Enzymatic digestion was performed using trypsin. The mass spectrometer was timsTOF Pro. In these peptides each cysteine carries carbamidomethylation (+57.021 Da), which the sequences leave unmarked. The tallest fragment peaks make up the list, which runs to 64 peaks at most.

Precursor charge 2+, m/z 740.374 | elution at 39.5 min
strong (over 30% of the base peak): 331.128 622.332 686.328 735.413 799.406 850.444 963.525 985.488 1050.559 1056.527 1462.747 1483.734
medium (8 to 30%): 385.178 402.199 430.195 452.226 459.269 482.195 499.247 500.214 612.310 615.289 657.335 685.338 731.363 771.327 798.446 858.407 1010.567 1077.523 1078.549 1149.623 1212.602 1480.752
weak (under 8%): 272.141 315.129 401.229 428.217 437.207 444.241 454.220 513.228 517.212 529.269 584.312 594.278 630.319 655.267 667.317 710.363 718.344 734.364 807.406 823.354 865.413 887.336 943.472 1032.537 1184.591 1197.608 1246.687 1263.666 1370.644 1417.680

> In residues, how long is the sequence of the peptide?
The peptide is 13 residues long.

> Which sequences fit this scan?
TDNVSLDIYGLNR
Reliability: secure, 99%

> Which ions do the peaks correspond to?
m/z 1050.559: y9+
m/z 850.444: y7+
m/z 622.332: y5+
m/z 963.525: y8+
m/z 331.128: b3+
m/z 735.413: y6+
m/z 459.269: y4+
m/z 430.195: b4+
m/z 402.199: a4+
m/z 731.363: precursor-H2O++
m/z 858.407: b8+
m/z 1149.623: y10+
m/z 612.310: b6-H2O+
m/z 1263.666: y11+
m/z 630.319: b6+
m/z 1032.537: y9-H2O+